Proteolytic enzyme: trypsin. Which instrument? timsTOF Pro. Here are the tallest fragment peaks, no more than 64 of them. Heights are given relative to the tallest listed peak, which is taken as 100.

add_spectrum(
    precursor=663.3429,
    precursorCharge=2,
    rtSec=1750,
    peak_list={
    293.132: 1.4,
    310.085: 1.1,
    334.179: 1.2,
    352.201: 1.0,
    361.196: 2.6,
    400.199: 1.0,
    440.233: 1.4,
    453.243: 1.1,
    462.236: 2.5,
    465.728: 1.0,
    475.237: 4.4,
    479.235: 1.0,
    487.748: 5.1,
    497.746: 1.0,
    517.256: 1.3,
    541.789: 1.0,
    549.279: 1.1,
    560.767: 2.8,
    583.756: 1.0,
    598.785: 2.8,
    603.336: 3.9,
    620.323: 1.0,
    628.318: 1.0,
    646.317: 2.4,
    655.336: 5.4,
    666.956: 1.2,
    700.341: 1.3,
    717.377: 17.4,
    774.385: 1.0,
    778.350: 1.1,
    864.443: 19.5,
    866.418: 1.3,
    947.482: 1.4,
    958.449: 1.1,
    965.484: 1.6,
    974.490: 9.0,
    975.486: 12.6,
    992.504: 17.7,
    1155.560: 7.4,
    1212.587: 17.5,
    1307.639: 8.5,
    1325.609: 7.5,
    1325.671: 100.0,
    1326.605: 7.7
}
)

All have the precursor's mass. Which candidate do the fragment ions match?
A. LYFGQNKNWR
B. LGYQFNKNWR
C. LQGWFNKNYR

Option B, LGYQFNKNWR.

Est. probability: 0.99
Identified fragments:
mz,ion
361.196,y_2
475.237,y_3
603.336,y_4
717.377,y_5
864.443,y_6
992.504,y_7
1155.560,y_8
1212.587,y_9
334.179,b_3
462.236,b_4
965.484,b_8
700.341,y_5-NH3
975.486,y_7-NH3
947.482,b_8-H2O
1325.671,parent